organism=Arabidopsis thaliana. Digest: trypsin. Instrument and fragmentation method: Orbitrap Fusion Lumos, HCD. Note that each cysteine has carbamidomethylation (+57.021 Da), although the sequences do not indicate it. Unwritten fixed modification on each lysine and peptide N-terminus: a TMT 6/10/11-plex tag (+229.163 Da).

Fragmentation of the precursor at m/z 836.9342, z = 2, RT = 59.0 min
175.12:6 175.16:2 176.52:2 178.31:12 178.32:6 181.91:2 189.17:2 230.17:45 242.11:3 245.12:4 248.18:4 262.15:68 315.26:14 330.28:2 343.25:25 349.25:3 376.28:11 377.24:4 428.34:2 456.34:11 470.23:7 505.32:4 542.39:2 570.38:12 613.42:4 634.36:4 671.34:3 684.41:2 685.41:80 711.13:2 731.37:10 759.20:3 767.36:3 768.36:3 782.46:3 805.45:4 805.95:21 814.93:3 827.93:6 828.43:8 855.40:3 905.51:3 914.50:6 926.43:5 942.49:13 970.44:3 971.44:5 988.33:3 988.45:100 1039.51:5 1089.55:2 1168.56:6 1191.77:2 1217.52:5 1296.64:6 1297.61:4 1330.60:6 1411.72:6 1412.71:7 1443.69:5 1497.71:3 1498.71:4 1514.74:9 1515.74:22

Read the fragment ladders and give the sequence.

Precursor at m/z 836.9342 and 2+, hence neutral mass 1671.854 Da.

y series, reading in from the C-terminus, initial value water plus a proton (19.018):
y1 175.12: +156.10 = R
y2 262.15: +87.03 = S
y ion 731.37: +469.22 = an unread stretch
y ion 988.45: +257.08 = perhaps C(+57.02) + P (order unknown)
y ion 1217.52: +229.07 = perhaps D + N (order unknown)
y ion 1330.60: +113.08 = L/I
Final y -> MH+: 342.26 = L/I with the terminal +229.16

b ladder as read from the N-terminus, with a proton (1.007) as the base:
b1 343.25: +342.24 = L/I with the terminal +229.16
b2 456.34: +113.09 = L/I
b3 570.38: +114.04 = N
b4 685.41: +115.03 = D
b5 782.46: +97.05 = P
b6 942.49: +160.03 = C(+57.02)
b ion 1411.72: +469.23 = an unread stretch
End of the b ladder to MH+ - H2O: 243.13 = perhaps R + S (order unknown)

Result: LLNDPC[469.23]SR, incomplete where a mass is shown. Mass does not tell L from I, so L stands for either.

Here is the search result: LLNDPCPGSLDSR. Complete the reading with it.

469.23 Da is PGSLD, whose residues add up to 469.217.
Its calculated mass is 1671.845 Da, and the precursor gives 1671.854.

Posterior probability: 0.99
Assigned peaks: {"175.12": "y1+", "230.17": "tag ion", "242.11": "int PGS", "245.12": "y2-NH3+", "262.15": "y2+", "315.26": "a1+", "343.25": "b1+", "428.34": "a2+", "456.34": "b2+", "470.23": "int PGSLD", "542.39": "a3+", "570.38": "b3+", "685.41": "b4+", "731.37": "y7+", "782.46": "b5+", "827.93": "prec-H2O++", "828.43": "prec-NH3++", "914.50": "a6+", "942.49": "b6+", "970.44": "y9-H2O+", "971.44": "y9-NH3+", "988.45": "y9+", "1217.52": "y11+", "1330.60": "y12+", "1411.72": "b11+", "1412.71": "b11+ M+1"}